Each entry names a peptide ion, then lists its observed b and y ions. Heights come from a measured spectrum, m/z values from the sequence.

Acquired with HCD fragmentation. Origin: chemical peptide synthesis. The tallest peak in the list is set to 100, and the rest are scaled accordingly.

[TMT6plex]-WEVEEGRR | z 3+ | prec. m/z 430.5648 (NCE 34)
175.119 / 41 = y1
194.624 / 91 = y3²⁺
259.146 / 77 = y4²⁺
323.667 / 9 = y5²⁺
373.201 / 54 = y6²⁺
388.242 / 14 = y3
416.250 / 23 = b1
437.723 / 14 = y7²⁺
517.284 / 19 = y4
545.292 / 100 = b2
558.288 / 21 = b7²⁺
644.361 / 32 = b3
646.327 / 8 = y5
745.395 / 7 = y6
773.403 / 27 = b4
874.438 / 4 = y7
902.446 / 10 = b5

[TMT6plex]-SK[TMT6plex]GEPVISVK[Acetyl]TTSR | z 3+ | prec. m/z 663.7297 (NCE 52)
175.119 / 89 = y1
262.151 / 26 = y2
317.202 / 33 = b1
337.734 / 12 = b2²⁺
363.199 / 14 = y3
366.244 / 27 = b3²⁺
430.766 / 100 = b4²⁺
464.246 / 14 = y4
479.292 / 75 = b5²⁺
528.826 / 44 = b6²⁺
585.368 / 11 = b7²⁺
628.884 / 3 = b8²⁺
634.352 / 11 = y5
678.419 / 10 = b9²⁺
731.482 / 6 = b3
733.420 / 6 = y6
820.452 / 17 = y7
860.524 / 11 = b4
933.536 / 9 = y8
957.577 / 4 = b5
1032.605 / 2 = y9
1056.645 / 4 = b6
1129.658 / 8 = y10
1169.729 / 1 = b7

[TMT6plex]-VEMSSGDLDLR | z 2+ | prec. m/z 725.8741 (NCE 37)
175.119 / 22 = y1
288.203 / 100 = y2
329.239 / 12 = b1
403.230 / 2 = y3
458.281 / 15 = b2
516.314 / 11 = y4
589.322 / 7 = b3
676.354 / 7 = b4
763.386 / 2 = b5
775.394 / 1 = y7
820.407 / 2 = b6
862.427 / 3 = y8
935.434 / 24 = b7
993.467 / 5 = y9
1048.518 / 4 = b8
1122.510 / 6 = y10
1163.545 / 26 = b9
1276.629 / 4 = b10

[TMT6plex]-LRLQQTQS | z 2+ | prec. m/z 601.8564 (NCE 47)
106.050 / 38 = y1
234.108 / 12 = y2
343.254 / 74 = b1
370.753 / 38 = b4²⁺
434.782 / 44 = b5²⁺
485.306 / 29 = b6²⁺
499.355 / 38 = b2
549.335 / 15 = b7²⁺
612.439 / 100 = b3
740.498 / 53 = b4
860.458 / 12 = y7
868.557 / 18 = b5

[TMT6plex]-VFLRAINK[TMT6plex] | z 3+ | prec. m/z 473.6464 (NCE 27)
245.663 / 7 = y2²⁺
302.205 / 10 = y3²⁺
329.239 / 21 = b1
337.724 / 2 = y4²⁺
373.250 / 100 = b4²⁺
376.276 / 36 = y1
408.768 / 15 = b5²⁺
415.774 / 3 = y5²⁺
465.310 / 3 = b6²⁺
472.316 / 4 = y6²⁺
476.307 / 10 = b2
490.319 / 29 = y2
522.332 / 5 = b7²⁺
545.850 / 11 = y7²⁺
589.391 / 2 = b3
603.403 / 6 = y3
674.440 / 4 = y4

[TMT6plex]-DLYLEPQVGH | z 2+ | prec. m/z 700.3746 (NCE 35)
156.077 / 100 = y1
213.098 / 93 = y2
312.167 / 29 = y3
345.197 / 20 = b1
440.225 / 1 = y4
458.281 / 23 = b2
537.278 / 21 = y5
621.345 / 42 = b3
734.429 / 37 = b4
863.471 / 77 = b5
960.524 / 4 = b6
1088.583 / 13 = b7
1187.651 / 4 = b8
1244.672 / 4 = b9

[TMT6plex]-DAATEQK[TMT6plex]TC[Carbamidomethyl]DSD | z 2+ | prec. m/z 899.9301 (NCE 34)
345.197 / 97 = b1
416.234 / 17 = b2
487.271 / 18 = b3
588.319 / 10 = b4
601.843 / 17 = b7²⁺
652.367 / 9 = b8²⁺
717.362 / 14 = b5
732.382 / 10 = b9²⁺
789.895 / 100 = b10²⁺
833.411 / 14 = b11²⁺
845.420 / 10 = b6
954.440 / 10 = y6
1082.499 / 11 = y7
1211.541 / 5 = y8
1312.589 / 8 = y9
1383.626 / 5 = y10
1454.663 / 27 = y11